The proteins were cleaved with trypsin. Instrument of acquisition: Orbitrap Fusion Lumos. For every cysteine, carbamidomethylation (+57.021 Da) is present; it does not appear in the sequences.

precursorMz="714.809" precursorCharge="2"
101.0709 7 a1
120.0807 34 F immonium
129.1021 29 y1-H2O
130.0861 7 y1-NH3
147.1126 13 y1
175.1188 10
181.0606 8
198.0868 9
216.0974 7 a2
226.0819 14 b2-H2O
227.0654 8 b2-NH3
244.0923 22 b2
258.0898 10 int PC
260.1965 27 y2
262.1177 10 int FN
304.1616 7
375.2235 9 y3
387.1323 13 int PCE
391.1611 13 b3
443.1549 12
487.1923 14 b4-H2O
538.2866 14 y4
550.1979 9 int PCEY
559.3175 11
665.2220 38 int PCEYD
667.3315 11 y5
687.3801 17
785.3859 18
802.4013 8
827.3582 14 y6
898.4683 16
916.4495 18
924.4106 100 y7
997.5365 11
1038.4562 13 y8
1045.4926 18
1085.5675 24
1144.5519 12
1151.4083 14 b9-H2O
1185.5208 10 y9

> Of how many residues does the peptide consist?
Length: 11 residues.

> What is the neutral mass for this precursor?
1427.603 Da, which is the difference m/z − 1.00728 multiplied by 2.

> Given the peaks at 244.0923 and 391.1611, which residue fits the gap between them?
For a gap of 147.0688, the match is phenylalanine (F), with residue mass 147.0684.

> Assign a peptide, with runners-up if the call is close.
QDFNPCEYDLK
Estimated confidence: 99%
Other possibilities: -

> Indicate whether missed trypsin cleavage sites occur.
Missed sites: 0.

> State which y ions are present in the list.
y1, y2, y3, y4, y5, y6, y7, y8 and y9.

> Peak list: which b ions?
b2 and b3.